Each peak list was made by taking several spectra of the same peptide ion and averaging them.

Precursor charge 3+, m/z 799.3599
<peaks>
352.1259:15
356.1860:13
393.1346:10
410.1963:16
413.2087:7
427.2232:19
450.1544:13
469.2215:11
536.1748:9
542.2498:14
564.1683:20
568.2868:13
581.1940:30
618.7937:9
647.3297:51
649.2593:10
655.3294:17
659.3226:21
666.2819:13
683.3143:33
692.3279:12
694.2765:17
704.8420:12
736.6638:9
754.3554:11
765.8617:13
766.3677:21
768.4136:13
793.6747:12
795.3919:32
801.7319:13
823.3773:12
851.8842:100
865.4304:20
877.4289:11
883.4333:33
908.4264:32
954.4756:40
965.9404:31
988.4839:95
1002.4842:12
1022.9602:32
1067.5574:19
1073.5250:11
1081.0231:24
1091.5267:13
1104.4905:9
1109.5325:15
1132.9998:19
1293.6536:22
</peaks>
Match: MGYNDIGDFFYAHGQLSDAFK
Probability correct: 0.99
Alternatives: none close
Modifications: none; Chemical formula: C110H150N26O33S; Monoisotopic mass: 2395.0579 Da
Identified fragments:
- 352.1259: b3
- 393.1346: int YND
- 450.1544: int GYND
- 564.1683: b5-NH3
- 581.1940: b5
- 618.7937: y11(2+)
- 666.2819: a6
- 692.3279: y12(2+)
- 694.2765: b6
- 736.6638: y19(3+)
- 765.8617: y13(2+)
- 766.3677: y13(2+)+i
- 793.6747: p-NH3(3+)
- 823.3773: y14(2+)
- 851.8842: y15(2+)
- 865.4304: y8
- 908.4264: y16(2+)
- 965.9404: y17(2+)
- 1002.4842: y9
- 1022.9602: y18(2+)
- 1073.5250: y10
- 1104.4905: y19(2+)
- 1132.9998: y20(2+)

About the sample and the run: Origin (species): Zea mays. The peptide ions were fragmented by CID.